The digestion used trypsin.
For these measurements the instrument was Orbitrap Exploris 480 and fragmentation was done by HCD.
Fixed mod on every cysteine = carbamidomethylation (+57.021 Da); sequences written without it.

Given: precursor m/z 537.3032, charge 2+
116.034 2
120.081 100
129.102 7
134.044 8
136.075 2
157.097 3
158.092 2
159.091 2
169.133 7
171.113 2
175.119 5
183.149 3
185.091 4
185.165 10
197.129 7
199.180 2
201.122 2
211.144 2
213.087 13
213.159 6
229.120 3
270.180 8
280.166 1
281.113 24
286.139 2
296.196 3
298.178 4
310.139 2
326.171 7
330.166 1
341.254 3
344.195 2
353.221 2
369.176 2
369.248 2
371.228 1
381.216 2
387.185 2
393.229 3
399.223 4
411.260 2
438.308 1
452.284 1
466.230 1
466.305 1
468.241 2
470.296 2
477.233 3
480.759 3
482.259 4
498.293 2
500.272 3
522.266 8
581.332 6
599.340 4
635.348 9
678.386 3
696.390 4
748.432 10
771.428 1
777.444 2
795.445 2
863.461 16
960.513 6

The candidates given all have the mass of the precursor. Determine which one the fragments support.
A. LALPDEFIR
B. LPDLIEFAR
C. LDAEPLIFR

Which one? B, LPDLIEFAR.

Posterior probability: 99%
Annotated peaks:
y1 175.119
y3 393.229
y4 522.266
y5 635.348
y6 748.432
y7 863.461
y8 960.513
y8²⁺ 480.759
b2 211.144
b3 326.171
y1-NH3 158.092
a2 183.149
a3 298.178
int(PD-CO) 185.091
int(DL-CO) 201.122
int(PD) 213.087
int(DL) 229.120
Imm-F 120.081
Probable co-eluting peptide: VLGVETPVFD [z=2] - y1 134.044, b2 213.159, b3 270.180, y2 281.113, b4 369.248, y4 477.233, b5 498.293, b6 599.340, b7 696.390